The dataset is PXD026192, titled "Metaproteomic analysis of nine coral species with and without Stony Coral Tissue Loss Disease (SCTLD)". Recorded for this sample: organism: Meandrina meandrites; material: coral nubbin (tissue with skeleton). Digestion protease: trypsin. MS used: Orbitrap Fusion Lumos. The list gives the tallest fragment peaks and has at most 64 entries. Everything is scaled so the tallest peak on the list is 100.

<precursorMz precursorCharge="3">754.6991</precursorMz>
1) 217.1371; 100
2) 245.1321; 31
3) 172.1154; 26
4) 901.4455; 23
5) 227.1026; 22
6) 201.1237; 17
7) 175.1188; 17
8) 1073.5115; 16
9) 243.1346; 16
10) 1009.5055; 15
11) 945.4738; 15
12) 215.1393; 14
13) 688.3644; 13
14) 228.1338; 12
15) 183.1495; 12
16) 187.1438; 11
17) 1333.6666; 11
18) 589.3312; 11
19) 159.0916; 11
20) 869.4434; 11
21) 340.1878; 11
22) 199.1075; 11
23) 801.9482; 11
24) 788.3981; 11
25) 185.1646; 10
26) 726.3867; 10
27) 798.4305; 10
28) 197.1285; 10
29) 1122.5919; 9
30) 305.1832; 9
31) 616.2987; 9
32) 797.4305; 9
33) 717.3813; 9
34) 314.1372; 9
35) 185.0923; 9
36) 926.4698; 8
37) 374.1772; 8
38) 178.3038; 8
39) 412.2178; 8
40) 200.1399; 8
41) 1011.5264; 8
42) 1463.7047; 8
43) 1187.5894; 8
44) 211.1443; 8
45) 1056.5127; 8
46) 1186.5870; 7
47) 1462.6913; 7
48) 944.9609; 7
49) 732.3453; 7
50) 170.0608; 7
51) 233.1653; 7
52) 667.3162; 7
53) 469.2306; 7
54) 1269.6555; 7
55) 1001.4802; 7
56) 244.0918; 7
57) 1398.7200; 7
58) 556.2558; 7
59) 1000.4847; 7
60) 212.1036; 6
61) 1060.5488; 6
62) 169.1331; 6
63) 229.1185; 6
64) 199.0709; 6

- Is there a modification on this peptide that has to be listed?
  Yes, this peptide carries oxidation on M11.

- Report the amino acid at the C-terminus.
  Lysine (K)

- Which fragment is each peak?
  305.1832  y3 +SAK
589.3312  y6 +NGL
726.3867  y7 +H
797.4305  y8 +A
926.4698  y9 +E
1073.5115  y10 +M(+15.99)
1186.5870  y11 +I
1333.6666  y12 +F
1462.6913  y13 +E
788.3981  y14(2+) +L
901.4455  y16(2+) +PE
944.9609  y17(2+) +S
245.1321  b2 +ML
374.1772  b3 +E
200.1399  y2-H2O
201.1237  y2-NH3
1009.5055  y10-CH4SO
1122.5919  y11-CH4SO
1269.6555  y12-CH4SO
869.4434  y16-CH4SO(2+)
1000.4847  y18-H2O(2+)
217.1371  a2
314.1372  internal-ESP
340.1878  internal-PEL
469.2306  internal-PELE
616.2987  internal-PELEF
1187.5894  y11 iso1
1463.7047  y13 iso1

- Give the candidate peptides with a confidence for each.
  1. MLESPELEFIM(+15.99)EAHNGLSAK	almost certain, 99%